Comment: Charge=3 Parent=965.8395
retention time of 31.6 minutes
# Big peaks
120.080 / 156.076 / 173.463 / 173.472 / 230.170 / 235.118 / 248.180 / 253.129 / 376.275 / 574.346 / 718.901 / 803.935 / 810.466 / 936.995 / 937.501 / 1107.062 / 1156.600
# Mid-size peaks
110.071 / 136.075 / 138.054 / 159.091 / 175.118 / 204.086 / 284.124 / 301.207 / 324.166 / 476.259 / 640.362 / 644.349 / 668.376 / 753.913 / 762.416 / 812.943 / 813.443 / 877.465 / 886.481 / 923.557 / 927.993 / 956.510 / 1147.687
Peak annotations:
  156.076 y1 +H
  253.129 y2 +P
  324.166 y3 +A
  1147.687 b7
  574.346 b7++
  668.376 b9++ +MG
  718.901 b10++ +T
  762.416 b11++ +S
  812.943 b12++ +T
  886.481 b13++ +F
  936.995 b14++ +T
  1107.062 b18++
  1156.600 b19++ +V
  235.118 y2-H2O
  803.935 b12-H2O++
  877.465 b13-H2O++
  927.993 b14-H2O++
  956.510 b15-H2O++
  284.124 int PGE
  110.071 Imm-H
  120.080 Imm-F
  230.170 cleaved tag
  813.443 b12++ 13C
  937.501 b14++ 13C
Suggested sequence: (tmt)-K(tmt)FLAGGDMGTSTFTGPGEVLFAPH
Confidence: very high, 99%
PTMs: a TMT 6/10/11-plex tag on the N-terminus and a TMT 6/10/11-plex tag on K1; Molecular formula: C127[13C]8H205N29[15N]2O37S; Calculated monoisotopic mass: 2894.5042 Da; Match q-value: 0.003; Protein: Altered inheritance of mitochondria protein 24, mitochondrial (CTHT_0051310, G0SDC7); Species: Chaetomium thermophilum; Precursor neutral mass: 2894.497 Da; Cleavage: one end was not made by the enzyme

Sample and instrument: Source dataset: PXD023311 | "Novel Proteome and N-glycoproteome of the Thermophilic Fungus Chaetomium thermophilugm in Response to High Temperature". The material is from Thermochaetoides thermophila. Sample conditions: strain: CGMCC 3.17990; material: mycelium; medium: CCM medium; time: 3 days growth; temperature: 30, 50 and 55 °C mixed in one TMT set; fraction: 16. The protease here was trypsin. Instrument: Q Exactive Plus, HCD.